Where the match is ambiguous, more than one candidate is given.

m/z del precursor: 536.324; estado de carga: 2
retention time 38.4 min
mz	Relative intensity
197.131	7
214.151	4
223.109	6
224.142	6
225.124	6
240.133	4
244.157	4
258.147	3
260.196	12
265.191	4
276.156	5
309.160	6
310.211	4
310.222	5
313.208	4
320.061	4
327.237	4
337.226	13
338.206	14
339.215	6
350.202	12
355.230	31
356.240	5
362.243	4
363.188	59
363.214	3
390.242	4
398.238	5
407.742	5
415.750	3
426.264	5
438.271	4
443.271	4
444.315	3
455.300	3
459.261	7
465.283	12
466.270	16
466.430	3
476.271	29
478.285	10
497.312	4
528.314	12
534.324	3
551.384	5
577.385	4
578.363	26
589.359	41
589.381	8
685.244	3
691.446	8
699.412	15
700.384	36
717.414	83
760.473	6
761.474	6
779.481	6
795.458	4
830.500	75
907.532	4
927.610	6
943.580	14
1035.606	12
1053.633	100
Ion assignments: 717.414 = y6, 830.500 = y7, 363.188 = y3, 589.359 = y5, 700.384 = y6-NH3, 355.230 = b3, 476.271 = y4, 578.363 = b5-H2O, 466.270 = b4-NH3, 699.412 = y6-H2O, 338.206 = b3-NH3, 943.580 = y8, 337.226 = b3-H2O, 465.283 = b4-H2O, 350.202 = y6-H2O^2, 691.446 = b6-H2O, 225.124 = b2-NH3, 224.142 = b2-H2O, 276.156 = y2, 214.151 = a2, 327.237 = a3, 907.532 = b8-H2O, 258.147 = y2-H2O, 415.750 = y7^2
Putative IDs:
1. QLLQILSEK (firm, 99%)
Mods: none
Elemental formula: C48H86N12O15
Calculated monoisotopic mass: 1070.6336 Da
Backbone bonds with an ion: 7 of 8
Protein: PtsN, PTS system, nitrogen regulatory IIA component (ptsN, Q57FL5)
Taxon: Brucella abortus
Observed mass: 1070.633 Da

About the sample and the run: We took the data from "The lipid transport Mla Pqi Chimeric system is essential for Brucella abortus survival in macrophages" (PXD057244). The sample was prepared from Brucella abortus. The sample: material: cell lysate; extract: Strep-tag affinity pull-down of MpcA (MagStrep XT beads). The sample was digested using trypsin. Analysis was carried out on timsTOF Pro.